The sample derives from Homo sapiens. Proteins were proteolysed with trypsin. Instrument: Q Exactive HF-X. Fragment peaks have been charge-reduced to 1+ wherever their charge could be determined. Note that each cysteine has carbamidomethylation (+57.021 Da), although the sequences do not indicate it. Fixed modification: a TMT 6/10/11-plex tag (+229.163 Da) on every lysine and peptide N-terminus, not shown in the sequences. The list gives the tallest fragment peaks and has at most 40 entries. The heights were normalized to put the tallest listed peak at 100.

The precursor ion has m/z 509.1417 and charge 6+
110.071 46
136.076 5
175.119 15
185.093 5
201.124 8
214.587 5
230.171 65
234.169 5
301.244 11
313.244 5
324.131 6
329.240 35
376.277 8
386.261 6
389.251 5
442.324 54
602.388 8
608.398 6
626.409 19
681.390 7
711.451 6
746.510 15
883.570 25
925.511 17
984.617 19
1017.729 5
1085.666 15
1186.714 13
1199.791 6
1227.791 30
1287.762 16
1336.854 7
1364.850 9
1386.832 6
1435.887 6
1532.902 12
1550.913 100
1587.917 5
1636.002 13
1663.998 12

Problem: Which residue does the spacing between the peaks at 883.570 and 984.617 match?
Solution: The gap amounts to 101.047; the matching residue is threonine (T) at residue mass 101.048.

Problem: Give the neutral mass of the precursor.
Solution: First m/z − 1.00728, then × 6: 3048.807 Da.

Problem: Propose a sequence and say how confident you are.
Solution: VIPSPFKHADIVTTTTHKTLR
Probability correct: 0.99

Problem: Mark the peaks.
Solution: 175.119 is y1, 389.251 is y3, 746.510 is y4, 883.570 is y5, 984.617 is y6, 1085.666 is y7, 1186.714 is y8, 1287.762 is y9, 1386.832 is y10, 329.240 is b1, 442.324 is b2, 626.409 is b4, 1227.791 is b7, 1364.850 is b8, 1435.887 is b9, 1550.913 is b10, 1663.998 is b11, 608.398 is b4-H2O, 1532.902 is b10-H2O, 301.244 is a1, 1199.791 is a7, 1336.854 is a8, 1636.002 is a11, 185.093 is int. PS, 201.124 is int. VT, 324.131 is int. HAD, 602.388 is int. PFK, 681.390 is int. KHAD, 925.511 is int. PFKHAD, 110.071 is H immonium, 230.171 is tag ion

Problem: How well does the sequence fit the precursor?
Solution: Calculated m/z 509.1416 implies an error of +0.3 ppm.

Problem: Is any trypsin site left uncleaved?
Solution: The count is 2, after K7 and K18.

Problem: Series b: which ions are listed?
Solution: b1, b2, b4, b7, b8, b9, b10 and b11.